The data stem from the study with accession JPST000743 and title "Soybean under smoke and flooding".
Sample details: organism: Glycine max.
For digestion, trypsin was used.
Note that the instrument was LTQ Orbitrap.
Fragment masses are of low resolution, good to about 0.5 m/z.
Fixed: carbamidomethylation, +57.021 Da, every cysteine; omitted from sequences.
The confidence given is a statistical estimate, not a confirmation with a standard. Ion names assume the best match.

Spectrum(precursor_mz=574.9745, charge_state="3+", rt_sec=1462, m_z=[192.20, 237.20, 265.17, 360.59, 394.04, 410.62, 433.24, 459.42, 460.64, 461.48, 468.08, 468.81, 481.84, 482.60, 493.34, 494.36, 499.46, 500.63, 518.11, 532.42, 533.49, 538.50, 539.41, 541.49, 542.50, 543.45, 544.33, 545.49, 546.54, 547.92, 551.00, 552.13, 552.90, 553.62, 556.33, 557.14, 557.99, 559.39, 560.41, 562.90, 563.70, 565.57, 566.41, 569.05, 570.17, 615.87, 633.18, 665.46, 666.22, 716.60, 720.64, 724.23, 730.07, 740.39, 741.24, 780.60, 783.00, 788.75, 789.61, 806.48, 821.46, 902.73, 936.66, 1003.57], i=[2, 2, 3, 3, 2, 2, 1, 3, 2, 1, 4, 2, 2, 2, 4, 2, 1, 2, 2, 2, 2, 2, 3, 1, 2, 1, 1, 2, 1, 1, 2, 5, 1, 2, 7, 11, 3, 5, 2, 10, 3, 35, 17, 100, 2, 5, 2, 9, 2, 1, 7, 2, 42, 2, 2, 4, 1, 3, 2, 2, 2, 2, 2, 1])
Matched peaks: 459.42 is y5+; 468.08 is y9++; 552.13 is y11++ +PA; 615.87 is y12++ +K; 665.46 is y13++ +V; 730.07 is y14++ +E; 265.17 is b2+ +YT; 493.34 is b4+ +EV; 559.39 is b10++; 237.20 is a2+; 569.05 is precursor-H2O+++
ID: YTEVKPALTNM(ox)VAAAK
Est. probability: 99%
Close rivals: nothing close
Modified residues: oxidation on M11 | Molecular formula: C76H127N19O24S | Theoretical neutral mass: 1721.9022 Da | Error: -0.3 ppm | Intensity explained: 51% | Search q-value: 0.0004 | Neutral mass: 1721.902 Da | Order not fixed by the main ion series: Y1-T2, P6-A7, L8-N10, V12-K16